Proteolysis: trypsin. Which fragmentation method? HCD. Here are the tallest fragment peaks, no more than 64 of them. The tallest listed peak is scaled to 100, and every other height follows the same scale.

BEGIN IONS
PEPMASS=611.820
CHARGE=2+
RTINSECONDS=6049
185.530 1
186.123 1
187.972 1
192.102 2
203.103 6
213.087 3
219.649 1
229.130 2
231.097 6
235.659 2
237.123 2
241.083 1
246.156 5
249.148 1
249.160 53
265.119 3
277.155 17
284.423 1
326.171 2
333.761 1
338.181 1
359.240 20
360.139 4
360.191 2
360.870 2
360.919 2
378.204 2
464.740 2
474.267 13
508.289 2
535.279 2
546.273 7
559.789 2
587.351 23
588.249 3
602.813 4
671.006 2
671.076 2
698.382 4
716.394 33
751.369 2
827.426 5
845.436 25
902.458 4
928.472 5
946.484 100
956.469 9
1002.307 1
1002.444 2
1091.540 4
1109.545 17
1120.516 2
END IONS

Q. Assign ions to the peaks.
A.
mz,ion
246.156,y2 +AR
359.240,y3 +I
474.267,y4 +D
587.351,y5 +L
716.394,y6 +E
845.436,y7 +E
946.484,y8 +T
1109.545,y9 +Y
277.155,b2 +LY
378.204,b3 +T
229.130,y2-NH3
698.382,y6-H2O
827.426,y7-H2O
928.472,y8-H2O
464.740,y8-H2O 2+
1091.540,y9-H2O
546.273,y9-H2O 2+
360.191,b3-H2O
249.160,a2
602.813,precursor-H2O 2+
203.103,internal TE-CO
213.087,internal TE-H2O
231.097,internal TE
237.123,internal YT-CO
265.119,internal YT
360.139,internal TEE

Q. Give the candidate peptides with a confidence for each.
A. LYTEELDIAR (confidence 99%)